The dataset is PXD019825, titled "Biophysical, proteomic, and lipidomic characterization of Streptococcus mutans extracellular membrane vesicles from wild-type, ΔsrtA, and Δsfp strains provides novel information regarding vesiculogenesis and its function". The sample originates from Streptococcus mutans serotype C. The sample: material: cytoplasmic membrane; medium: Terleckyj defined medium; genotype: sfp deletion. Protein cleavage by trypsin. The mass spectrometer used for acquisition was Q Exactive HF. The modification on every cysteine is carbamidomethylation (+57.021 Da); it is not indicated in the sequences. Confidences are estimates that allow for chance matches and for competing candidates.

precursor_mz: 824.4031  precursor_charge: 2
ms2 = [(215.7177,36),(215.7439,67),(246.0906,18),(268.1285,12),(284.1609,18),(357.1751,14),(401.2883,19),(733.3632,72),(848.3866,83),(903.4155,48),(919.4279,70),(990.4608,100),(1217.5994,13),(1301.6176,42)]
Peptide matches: {"STIENLAAN(deam)GCDLIR": "90%"}
Calculated monoisotopic mass: 1646.7934 Da
Share of listed intensity explained: 64%
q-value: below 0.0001
From protein: Sucrose phosphorylase (gtfA, P10249)
Position in protein: 177-191
Protein's organism: Streptococcus mutans
Order not shown by the fragments: S1-E4, N5-L6, G10-D12, L13-R15
What each peak is:
990.4608: y9
848.3866: y7
733.3632: y6
919.4279: y8
401.2883: y3
284.1609: b3-H2O
357.1751: int IEN
1217.5994: y11